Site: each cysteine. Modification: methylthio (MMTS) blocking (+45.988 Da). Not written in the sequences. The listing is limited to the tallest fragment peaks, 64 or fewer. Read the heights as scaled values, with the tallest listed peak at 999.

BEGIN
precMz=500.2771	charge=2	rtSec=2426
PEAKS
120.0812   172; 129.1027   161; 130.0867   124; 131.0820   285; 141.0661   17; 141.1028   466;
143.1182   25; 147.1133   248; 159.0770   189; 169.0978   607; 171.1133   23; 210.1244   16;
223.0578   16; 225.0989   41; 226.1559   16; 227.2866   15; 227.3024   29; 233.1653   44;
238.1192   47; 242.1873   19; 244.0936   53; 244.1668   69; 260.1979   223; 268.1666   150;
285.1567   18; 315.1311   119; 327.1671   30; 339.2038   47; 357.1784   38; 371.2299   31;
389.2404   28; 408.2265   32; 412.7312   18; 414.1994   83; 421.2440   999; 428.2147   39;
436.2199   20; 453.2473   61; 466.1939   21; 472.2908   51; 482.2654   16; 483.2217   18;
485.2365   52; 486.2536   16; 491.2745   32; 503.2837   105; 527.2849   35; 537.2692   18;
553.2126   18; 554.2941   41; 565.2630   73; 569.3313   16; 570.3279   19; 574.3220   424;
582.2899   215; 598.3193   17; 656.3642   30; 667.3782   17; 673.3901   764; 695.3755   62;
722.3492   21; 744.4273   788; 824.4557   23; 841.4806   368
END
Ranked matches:
- GTPAVANEIK (99%)
Mods: none; Calculated mass: 998.5397 Da; Intensity explained: 88%; Cleavages seen: 8 of 9; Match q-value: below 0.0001; Residues whose order the peaks leave open: G1-T2
Peak labels:
- y(8)^2+, 421.2440
- y(7), 744.4273
- y(6), 673.3901
- int. PA, 169.0978
- int. PA-28, 141.1028
- y(5), 574.3220
- y(8), 841.4806
- a(2), 131.0820
- y(1), 147.1133
- y(2), 260.1979
- int. PAVANE, 582.2899
- b(2), 159.0770
- y(1)-18, 129.1027
- int. PAV, 268.1666
- y(1)-17, 130.0867
- int. ANE, 315.1311
- y(4), 503.2837
- int. VANE, 414.1994
- int. PAVAN, 453.2473
- int. NE, 244.0936
- b(3)-18, 238.1192
- int. PAVA, 339.2038
- int. ANEI, 428.2147
- int. NEI, 357.1784
- p-18^2+, 491.2745
- b(5)-18, 408.2265
- y(3)-18, 371.2299
- y(6)-17, 656.3642
- b(4), 327.1671
- y(3), 389.2404
- int. AV-28, 143.1182
- int. AV, 171.1133
- y(8)-17, 824.4557
- b(8)-18, 722.3492
- y(2)-18, 242.1873
- y(8)-17^2+, 412.7312
- int. VAN, 285.1567
- b(2)-18, 141.0661
- y(4)-17, 486.2536

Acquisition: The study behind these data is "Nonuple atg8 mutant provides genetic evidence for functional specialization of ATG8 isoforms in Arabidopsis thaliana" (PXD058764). The analysed material came from Arabidopsis thaliana. Recorded for this sample: strain: Col-0; material: seedlings, 7-day-old; extract: streptavidin pull-down of biotinylated proteins, on-bead trypsin digest. Cleaved with trypsin. The fragmentation method was HCD, and the measurements were made on Orbitrap Exploris 480.